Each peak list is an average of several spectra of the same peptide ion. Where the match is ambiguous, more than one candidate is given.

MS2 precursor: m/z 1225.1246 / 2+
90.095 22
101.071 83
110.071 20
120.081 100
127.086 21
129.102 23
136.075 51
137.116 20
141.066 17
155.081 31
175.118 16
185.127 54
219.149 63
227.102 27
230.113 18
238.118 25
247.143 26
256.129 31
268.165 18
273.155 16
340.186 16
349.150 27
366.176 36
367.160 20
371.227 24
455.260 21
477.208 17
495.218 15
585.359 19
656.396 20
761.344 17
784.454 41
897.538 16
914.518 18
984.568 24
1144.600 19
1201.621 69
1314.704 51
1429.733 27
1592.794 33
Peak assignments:
ion	m/z
y1	185.13
y3	371.23
y5	585.36
y6	656.40
y8	784.45
y9	897.54
y10	984.57
y11	1144.60
y12	1201.62
y13	1314.70
y14	1429.73
y15	1592.79
b2	247.14
a2	219.15
internal PG-CO	127.09
internal PG	155.08
internal TQ	230.11
internal PGT-H2O	238.12
internal PGT	256.13
Q immonium	101.07
F immonium	120.08
Y immonium	136.08
Top hit: FVQPGTQVYDLGC(cam)SLGAATLSVR(+10) (almost certain)
Modifications: carbamidomethylation on C13 and a heavy SILAC label on R23; Theoretical neutral mass: 2448.2347 Da; Protein match: Carboxy-S-adenosyl-L-methionine synthase (cmoA, P76290); Species: Escherichia coli; Residues whose order the peaks leave open: F1-V2, Q3-V8, G16-A17, T19-L20, S21-V22

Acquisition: Sample origin: Escherichia coli. Frag. method: HCD.